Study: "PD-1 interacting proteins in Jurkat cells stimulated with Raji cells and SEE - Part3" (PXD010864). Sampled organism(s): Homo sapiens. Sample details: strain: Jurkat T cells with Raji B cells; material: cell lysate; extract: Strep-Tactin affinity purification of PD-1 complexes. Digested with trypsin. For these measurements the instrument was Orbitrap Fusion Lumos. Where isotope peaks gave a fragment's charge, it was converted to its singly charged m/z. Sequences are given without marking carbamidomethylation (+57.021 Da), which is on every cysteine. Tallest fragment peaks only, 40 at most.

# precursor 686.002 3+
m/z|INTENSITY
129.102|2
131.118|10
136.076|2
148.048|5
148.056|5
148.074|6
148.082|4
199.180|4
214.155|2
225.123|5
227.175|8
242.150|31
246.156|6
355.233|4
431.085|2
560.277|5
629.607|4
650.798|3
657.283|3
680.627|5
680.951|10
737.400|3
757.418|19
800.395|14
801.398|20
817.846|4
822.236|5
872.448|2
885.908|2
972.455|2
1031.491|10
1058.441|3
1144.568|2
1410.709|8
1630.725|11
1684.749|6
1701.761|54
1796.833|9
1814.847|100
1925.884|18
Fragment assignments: 757.418 (y7), 872.448 (y8), 1630.725 (y14), 1701.761 (y15), 1814.847 (y16), 242.150 (b2), 355.233 (b3), 129.102 (y1-H2O), 1684.749 (y15-NH3), 1796.833 (y16-H2O), 1925.884 (y17-NH3), 225.123 (b2-NH3), 214.155 (a2), 136.076 (imm Y)
Top candidate: LQIASDENYKDPTNLQGK with a sodium ion in place of a proton (+21.982 Da); the site is not settled (confidence 40%)
Neutral mass: 2054.984 Da